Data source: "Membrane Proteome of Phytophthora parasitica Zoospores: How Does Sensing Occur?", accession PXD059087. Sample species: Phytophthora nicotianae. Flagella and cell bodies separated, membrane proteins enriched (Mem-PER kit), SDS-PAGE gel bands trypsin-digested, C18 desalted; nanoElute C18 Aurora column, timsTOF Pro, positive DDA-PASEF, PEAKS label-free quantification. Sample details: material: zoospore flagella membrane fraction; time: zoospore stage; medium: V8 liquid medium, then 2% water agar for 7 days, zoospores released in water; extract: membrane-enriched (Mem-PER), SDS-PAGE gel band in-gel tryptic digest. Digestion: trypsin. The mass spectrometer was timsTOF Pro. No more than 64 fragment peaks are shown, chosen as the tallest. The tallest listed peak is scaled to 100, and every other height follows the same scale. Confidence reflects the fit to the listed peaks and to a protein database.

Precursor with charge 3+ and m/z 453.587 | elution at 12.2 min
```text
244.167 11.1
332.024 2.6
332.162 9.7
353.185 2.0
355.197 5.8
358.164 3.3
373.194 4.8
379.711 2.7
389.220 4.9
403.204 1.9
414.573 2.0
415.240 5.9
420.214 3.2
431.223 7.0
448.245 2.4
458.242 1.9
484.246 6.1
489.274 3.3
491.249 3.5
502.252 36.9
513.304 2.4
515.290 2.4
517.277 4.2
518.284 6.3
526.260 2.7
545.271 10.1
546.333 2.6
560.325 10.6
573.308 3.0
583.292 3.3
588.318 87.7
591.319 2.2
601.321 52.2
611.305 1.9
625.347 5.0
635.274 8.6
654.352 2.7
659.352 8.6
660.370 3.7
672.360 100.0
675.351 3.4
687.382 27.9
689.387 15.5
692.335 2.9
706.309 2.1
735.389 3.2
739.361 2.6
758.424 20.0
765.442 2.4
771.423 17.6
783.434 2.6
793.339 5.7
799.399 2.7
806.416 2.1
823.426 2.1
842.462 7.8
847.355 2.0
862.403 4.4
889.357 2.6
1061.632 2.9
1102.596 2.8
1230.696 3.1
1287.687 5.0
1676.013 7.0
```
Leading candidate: AGKPYAVAVEEPK, secure, 99%
Chemical formula: C62H99N15O19 | Backbone bonds with an ion: 9 of 12 | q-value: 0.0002 | Protein: PLANT CADMIUM RESISTANCE 3 protein (AM587_10014903, W2JK00) | Protein positions: 6-18 | Termini: one end was not made by the enzyme
Identified fragments:
672.360 → y6
588.318 → b6
601.321 → y5
502.252 → y4
687.382 → b7
758.424 → b8
771.423 → y7
244.167 → y2
560.325 → a6
332.162 → int. PYA
842.462 → y8
484.246 → y4-18
355.197 → y3-18
1287.687 → y12
389.220 → int. KPY
517.277 → b5
358.164 → int. VEE
1230.696 → y11
1102.596 → y10
654.352 → y6-18
379.711 → b8^2